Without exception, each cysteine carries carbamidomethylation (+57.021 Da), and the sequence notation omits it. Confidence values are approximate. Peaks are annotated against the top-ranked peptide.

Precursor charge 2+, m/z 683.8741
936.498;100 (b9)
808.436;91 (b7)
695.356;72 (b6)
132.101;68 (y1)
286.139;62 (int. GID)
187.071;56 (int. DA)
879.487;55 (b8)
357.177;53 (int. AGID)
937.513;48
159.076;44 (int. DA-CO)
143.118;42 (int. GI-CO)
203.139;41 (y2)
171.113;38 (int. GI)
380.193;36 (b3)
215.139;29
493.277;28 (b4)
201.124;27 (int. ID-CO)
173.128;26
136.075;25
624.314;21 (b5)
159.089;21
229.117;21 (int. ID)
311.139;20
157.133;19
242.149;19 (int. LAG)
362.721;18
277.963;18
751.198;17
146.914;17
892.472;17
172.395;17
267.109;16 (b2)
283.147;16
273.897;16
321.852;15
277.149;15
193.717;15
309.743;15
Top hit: EHLLMALAGIDAL
Certainty: 95%
Lower-ranked matches: none in contention
Error: +0.7 ppm | Share of listed intensity explained: 70% | Bonds covered: 10 of 12 | Species: Mus musculus | Observed mass: 1365.734 Da | Stretches of unproven order: E1-H2, I10-D11

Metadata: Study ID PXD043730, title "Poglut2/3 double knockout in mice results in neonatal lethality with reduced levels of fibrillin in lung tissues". Sample: Mus musculus. Proteolytic enzyme: trypsin. Run on Q Exactive, fragmented with HCD.